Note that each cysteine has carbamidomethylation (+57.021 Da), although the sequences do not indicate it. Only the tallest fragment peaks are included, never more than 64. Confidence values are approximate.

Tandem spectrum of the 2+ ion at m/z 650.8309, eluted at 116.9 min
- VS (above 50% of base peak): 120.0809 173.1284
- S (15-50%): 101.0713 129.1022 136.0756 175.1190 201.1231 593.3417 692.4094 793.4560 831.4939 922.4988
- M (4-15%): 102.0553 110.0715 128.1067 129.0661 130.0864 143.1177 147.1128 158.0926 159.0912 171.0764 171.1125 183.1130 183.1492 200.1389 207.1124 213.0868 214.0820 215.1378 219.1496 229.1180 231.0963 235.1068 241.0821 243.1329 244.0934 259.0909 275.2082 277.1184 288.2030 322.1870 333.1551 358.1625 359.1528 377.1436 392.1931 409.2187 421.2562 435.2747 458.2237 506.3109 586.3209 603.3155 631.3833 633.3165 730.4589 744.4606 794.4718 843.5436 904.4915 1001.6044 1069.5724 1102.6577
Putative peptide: GSSFQ[Deamidated]TVSALFR
Assignment confidence: firm
Mods: deamidation on Q5; Share of listed intensity explained: 34%; Bond coverage: 9 of 11; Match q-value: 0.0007; Residues the ladder does not order: G1-S3
Peak annotations:
120.0809  Imm-F
158.0926  y1-NH3
175.1190  y1
214.0820  b3-H2O
322.1870  y2
435.2747  y3
506.3109  y4
593.3417  y5
692.4094  y6
793.4560  y7
904.4915  y8-H2O
922.4988  y8
1069.5724  y9

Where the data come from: The material is from Mus musculus. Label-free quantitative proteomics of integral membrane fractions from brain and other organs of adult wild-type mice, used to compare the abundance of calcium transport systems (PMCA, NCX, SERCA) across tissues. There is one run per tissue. Sample conditions: genotype: wild type; material: skeletal muscle; extract: integral membrane fraction (carbonate-extracted); time: adult. Peptides were produced with trypsin as the protease.